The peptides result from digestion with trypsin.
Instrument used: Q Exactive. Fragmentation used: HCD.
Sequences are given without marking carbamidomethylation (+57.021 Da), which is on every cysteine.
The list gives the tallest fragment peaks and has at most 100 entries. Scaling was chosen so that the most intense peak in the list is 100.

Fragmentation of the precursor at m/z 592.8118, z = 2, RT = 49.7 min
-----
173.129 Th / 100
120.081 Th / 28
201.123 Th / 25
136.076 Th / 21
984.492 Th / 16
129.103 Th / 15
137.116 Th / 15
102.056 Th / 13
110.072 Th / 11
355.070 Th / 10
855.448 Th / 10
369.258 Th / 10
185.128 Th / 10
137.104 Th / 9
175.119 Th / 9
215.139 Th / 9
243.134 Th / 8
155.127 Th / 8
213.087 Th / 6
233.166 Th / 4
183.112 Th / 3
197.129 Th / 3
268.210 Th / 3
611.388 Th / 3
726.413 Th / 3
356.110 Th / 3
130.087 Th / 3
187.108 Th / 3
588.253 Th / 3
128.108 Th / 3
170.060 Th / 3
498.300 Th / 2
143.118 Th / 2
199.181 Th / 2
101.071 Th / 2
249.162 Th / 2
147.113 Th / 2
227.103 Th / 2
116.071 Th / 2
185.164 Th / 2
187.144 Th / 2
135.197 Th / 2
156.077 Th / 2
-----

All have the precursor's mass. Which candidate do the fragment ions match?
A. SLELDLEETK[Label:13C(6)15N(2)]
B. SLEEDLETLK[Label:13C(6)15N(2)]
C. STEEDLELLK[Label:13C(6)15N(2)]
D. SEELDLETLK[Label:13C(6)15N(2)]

Answer: B
Looking at matched b and y ions, we get 4 for A, 9 for B, 2 for C and 6 for D.

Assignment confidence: firm
Fragment assignments:
  155.127 y1 +K[Label:13C(6)15N(2)]
  268.210 y2 +L
  369.258 y3 +T
  498.300 y4 +E
  611.388 y5 +L
  726.413 y6 +D
  855.448 y7 +E
  984.492 y8 +E
  201.123 b2 +SL
  137.116 y1-H2O
  183.112 b2-H2O
  173.129 a2
  187.144 TL-CO internal
  197.129 TL-H2O internal
  215.139 TL internal
  243.134 LE internal
  102.056 E immonium